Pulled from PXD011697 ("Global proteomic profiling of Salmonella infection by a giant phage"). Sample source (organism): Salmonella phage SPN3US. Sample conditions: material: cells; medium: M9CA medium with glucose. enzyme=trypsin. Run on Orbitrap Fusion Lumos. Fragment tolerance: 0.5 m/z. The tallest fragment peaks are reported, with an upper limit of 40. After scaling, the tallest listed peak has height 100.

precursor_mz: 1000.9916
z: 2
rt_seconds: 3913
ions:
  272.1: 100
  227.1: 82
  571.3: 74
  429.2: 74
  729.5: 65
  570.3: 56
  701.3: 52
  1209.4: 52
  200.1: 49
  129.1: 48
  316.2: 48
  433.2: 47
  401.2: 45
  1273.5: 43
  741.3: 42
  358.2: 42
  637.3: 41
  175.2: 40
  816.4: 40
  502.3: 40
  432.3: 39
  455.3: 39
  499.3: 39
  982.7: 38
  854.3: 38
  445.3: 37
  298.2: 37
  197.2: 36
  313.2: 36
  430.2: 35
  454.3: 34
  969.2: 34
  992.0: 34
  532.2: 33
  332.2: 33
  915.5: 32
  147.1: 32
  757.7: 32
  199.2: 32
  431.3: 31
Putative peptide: LLMAIGEPNM[Oxidation]VDTAQEPR (0.99)
Chemical formula: C84H141N23O29S2 | Precursor mass error: -1.0 ppm | Intensity explained: 43% | Bonds covered: 11 of 17 | Stretches of unproven order: I5-E7, P8-N9, T13-Q15
Peaks accounted for: y2 at 272.1, b2 at 227.1, a6 at 571.3, b4 at 429.2, y6 at 701.3, y3 at 401.2, y11 at 1273.5, b3 at 358.2, y11++ at 637.3, y1 at 175.2, y7 at 816.4, p-H2O++ at 992.0, y9++ at 532.2, y8 at 915.5, a2 at 199.2